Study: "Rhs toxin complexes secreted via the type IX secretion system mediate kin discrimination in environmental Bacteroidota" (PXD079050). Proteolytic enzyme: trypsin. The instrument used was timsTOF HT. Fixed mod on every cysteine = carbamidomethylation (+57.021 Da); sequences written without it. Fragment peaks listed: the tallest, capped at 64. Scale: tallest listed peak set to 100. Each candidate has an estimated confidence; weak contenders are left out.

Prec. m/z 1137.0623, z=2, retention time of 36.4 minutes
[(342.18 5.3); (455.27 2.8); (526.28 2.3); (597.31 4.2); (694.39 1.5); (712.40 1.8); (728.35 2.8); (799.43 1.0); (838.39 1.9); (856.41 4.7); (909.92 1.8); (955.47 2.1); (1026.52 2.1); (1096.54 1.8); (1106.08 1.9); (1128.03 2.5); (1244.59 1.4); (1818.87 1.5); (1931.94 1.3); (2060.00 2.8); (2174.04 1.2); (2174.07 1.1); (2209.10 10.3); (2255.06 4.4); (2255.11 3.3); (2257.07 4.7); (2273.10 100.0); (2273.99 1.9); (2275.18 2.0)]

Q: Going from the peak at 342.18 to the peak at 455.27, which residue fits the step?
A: Observed 113.09, residue mass 113.08, matched to leucine or isoleucine (L/I).

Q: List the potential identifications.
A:
- VNQIGSLSETM(ox)AAVQMAQHNK: 99%

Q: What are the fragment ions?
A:
- precursor, 2273.10
- b3, 342.18
- y7, 856.41
- y5, 597.31
- y19, 2060.00
- y6, 728.35
- b4, 455.27
- y4, 526.28
- y9, 1026.52
- y8, 955.47
- b7, 712.40
- y17++, 909.92
- y17, 1818.87
- b7-H2O, 694.39
- y11, 1244.59
- y18, 1931.94
- y20, 2174.04
- b8, 799.43